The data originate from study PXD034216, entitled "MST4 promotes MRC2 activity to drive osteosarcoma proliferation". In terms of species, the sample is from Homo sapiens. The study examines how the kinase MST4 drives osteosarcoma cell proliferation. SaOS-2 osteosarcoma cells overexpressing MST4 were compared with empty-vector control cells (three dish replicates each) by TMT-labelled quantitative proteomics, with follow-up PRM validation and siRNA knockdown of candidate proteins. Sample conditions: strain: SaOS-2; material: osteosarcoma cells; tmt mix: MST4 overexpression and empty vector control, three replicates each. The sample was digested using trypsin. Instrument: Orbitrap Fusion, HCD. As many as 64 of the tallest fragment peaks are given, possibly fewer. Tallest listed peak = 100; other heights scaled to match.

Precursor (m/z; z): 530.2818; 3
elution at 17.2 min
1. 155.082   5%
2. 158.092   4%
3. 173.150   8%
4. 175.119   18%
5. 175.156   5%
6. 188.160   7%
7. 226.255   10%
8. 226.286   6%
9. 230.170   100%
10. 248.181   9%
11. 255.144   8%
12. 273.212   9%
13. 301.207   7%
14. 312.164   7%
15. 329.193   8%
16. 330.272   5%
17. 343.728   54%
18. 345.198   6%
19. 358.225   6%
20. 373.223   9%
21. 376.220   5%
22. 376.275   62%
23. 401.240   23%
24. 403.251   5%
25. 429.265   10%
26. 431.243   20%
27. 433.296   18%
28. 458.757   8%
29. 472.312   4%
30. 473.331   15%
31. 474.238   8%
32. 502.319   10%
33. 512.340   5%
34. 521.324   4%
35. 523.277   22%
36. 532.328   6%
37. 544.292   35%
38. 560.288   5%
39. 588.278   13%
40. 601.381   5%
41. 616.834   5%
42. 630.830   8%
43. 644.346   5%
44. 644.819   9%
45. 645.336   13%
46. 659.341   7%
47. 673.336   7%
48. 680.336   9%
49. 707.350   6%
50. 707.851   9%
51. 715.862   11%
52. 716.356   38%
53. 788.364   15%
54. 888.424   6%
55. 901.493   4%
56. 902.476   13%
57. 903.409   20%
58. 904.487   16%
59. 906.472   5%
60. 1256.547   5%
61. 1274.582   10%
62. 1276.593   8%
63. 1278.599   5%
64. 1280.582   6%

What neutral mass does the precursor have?
The expression (m/z − 1.00728) × 3 evaluates to 1587.824 Da.

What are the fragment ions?
mz,ion
175.119,y1 +R
329.193,y3 +GP
343.728,y4^2+ +K(tmt)
401.240,y5^2+ +D
458.757,y6^2+ +D
523.277,y7^2+ +E
644.819,y10^2+ +GAD
301.207,b1 +(tmt)-A
358.225,b2 +G
429.265,b3 +A
544.292,b4 +D
673.336,b5 +E
788.364,b6 +D
630.830,b8^2+ +DK(tmt)
659.341,b9^2+ +G
158.092,y1-17
255.144,y2-17
312.164,y3-17
273.212,a1
645.336,a5
512.340,K(tmt)GP internal
230.170,tag ion

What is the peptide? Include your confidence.
(tmt)-AGADEDDK(tmt)GPR [99%]